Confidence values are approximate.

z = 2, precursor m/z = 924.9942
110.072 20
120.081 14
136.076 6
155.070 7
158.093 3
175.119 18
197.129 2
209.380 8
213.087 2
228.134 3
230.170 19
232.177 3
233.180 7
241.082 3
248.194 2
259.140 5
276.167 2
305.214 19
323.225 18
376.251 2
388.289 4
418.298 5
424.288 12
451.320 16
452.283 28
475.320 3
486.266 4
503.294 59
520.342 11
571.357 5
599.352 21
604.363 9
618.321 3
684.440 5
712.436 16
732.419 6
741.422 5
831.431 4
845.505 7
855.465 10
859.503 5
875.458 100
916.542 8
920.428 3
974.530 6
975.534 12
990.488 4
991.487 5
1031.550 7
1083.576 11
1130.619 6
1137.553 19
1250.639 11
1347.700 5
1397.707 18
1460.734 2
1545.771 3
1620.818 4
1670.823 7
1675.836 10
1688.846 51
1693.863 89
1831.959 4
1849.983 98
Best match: [+304.2071]-FFIFDGVTDNITR
Chance of being right: 99%
Mods: a TMTpro tag on the N-terminus; Theoretical neutral mass: 1847.9742 Da; Explained intensity: 45%; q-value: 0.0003; Measured neutral mass: 1847.974 Da; Stretches of unproven order: none
Fragment matches:
y1	175.119
y2	276.167
y4	503.294
y5	618.321
y8	875.458
y9	990.488
y10	1137.553
y11	1250.639
y12	1397.707
b1	452.283
b2	599.352
b3	712.436
b4	859.503
b5	974.530
b6	1031.550
b7	1130.619
b10	1460.734
y1-NH3	158.093
y2-NH3	259.140
y4-NH3	486.266
a1	424.288
a2	571.357
a3	684.440
int(NI)	228.134
immonium F	120.081
whole tag	305.214
y9 isotope	991.487

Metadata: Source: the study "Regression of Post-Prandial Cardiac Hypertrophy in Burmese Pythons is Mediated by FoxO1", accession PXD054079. The biological source of the sample is Python bivittatus. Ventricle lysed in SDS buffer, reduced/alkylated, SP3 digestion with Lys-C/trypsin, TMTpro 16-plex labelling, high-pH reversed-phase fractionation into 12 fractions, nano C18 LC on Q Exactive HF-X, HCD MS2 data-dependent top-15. Protein digestion was performed with trypsin. Spectrometer: Q Exactive HF-X. Note that fragments of known charge are reported as if singly charged.